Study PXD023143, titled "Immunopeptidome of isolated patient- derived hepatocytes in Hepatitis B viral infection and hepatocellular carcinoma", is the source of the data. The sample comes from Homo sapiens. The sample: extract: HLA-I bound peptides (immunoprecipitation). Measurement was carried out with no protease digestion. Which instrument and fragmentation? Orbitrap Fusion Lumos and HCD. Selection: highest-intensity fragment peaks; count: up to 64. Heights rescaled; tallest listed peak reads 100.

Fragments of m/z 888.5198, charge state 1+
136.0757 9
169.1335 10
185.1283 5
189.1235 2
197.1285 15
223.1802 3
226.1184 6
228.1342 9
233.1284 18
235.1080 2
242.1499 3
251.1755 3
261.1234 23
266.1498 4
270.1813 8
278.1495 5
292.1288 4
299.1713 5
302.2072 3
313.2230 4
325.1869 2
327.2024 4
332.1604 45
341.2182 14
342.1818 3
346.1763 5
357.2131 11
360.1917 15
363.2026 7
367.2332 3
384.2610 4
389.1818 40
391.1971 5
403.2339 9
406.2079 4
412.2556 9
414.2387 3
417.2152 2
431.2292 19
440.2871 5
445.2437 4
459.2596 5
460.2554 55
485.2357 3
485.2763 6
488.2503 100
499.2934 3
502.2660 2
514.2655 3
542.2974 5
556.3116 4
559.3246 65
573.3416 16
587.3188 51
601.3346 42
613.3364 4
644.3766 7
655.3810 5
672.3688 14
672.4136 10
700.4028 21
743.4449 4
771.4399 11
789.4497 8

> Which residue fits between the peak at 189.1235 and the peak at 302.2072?
Difference 113.0837, in line with leucine or isoleucine (L/I) (residue mass 113.0841).

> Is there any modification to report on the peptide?
No, none to report.

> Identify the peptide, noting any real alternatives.
VPYAGVLAV (confidence 0.99)

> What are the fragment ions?
y(2) at 189.1235 | y(3) at 302.2072 | y(8) at 789.4497 | b(2) at 197.1285 | b(3) at 360.1917 | b(4) at 431.2292 | b(5) at 488.2503 | b(6) at 587.3188 | b(7) at 700.4028 | b(8) at 771.4399 | a(2) at 169.1335 | a(4) at 403.2339 | a(5) at 460.2554 | a(6) at 559.3246 | a(8) at 743.4449 | int. AGV at 228.1342 | int. GVL at 270.1813 | int. YAG at 292.1288 | int. PYA at 332.1604 | int. AGVL at 341.2182 | int. PYAG at 389.1818 | int. YAGV at 391.1971 | int. PYAGVL at 601.3346 | Y immonium at 136.0757

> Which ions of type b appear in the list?
b2, b3, b4, b5, b6, b7 and b8.

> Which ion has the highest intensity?
mz=488.2503; ion=b(5); description=the first 5 residues (VPYAG), charge 1+